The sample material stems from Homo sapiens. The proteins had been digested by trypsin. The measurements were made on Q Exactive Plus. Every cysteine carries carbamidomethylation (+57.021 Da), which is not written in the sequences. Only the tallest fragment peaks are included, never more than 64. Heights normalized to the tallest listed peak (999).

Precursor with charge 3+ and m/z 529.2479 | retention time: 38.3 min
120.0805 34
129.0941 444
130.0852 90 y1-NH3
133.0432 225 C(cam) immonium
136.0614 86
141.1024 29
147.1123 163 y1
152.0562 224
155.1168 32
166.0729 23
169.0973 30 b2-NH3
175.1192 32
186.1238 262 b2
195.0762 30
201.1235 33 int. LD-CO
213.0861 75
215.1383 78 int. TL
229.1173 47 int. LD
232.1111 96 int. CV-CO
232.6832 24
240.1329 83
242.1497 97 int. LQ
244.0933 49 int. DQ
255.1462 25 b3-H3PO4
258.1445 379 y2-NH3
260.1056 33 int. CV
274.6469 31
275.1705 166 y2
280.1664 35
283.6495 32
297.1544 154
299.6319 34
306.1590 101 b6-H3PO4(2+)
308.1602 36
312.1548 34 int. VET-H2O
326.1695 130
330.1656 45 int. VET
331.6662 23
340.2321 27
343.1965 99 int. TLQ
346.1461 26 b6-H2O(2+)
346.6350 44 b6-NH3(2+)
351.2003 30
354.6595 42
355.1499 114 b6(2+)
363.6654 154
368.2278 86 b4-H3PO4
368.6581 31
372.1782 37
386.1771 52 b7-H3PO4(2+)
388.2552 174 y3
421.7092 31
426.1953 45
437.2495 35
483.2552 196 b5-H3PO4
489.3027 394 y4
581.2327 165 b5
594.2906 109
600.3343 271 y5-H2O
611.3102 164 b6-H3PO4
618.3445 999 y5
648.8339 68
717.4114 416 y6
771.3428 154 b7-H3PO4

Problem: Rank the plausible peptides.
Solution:
- GKS[Phospho]LDQCVETLQK (99%)

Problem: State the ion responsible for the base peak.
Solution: m/z 618.3445 is y5: the last 5 residues (ETLQK), charge 1+.

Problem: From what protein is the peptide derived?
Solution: Zinc finger CCCH-type with G patch domain-containing protein (ZGPAT, Q8N5A5), residues 371 to 383.

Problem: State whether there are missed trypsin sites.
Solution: It contains 1, located after K2.